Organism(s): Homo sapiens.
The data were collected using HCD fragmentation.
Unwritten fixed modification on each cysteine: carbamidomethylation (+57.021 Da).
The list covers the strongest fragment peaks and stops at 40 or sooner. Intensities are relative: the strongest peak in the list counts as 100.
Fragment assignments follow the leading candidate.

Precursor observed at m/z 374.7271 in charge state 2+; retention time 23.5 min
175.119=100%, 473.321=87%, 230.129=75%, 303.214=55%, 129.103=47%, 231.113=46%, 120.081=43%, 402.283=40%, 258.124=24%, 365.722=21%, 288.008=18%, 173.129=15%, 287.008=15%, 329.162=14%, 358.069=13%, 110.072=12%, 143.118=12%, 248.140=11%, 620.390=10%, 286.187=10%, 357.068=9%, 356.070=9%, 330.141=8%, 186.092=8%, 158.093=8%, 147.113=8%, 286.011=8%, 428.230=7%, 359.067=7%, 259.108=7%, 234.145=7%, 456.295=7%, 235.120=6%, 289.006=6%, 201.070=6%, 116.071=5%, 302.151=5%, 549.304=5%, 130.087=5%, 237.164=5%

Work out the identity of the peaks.
175.119 y1 +R; 303.214 y2 +K; 402.283 y3 +V; 473.321 y4 +A; 237.164 y4²⁺; 620.390 y5 +F; 158.093 y1-NH3; 286.187 y2-NH3; 456.295 y4-NH3; 258.124 b2-H2O; 259.108 b2-NH3; 329.162 b3-H2O; 428.230 b4-H2O; 248.140 a2; 365.722 precursor-H2O²⁺; 120.081 imm. F

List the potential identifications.
QFAVKR
Estimated confidence: 0.99

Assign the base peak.
m/z 175.119 is identified as y1, representing the last residue (R), charge 1+.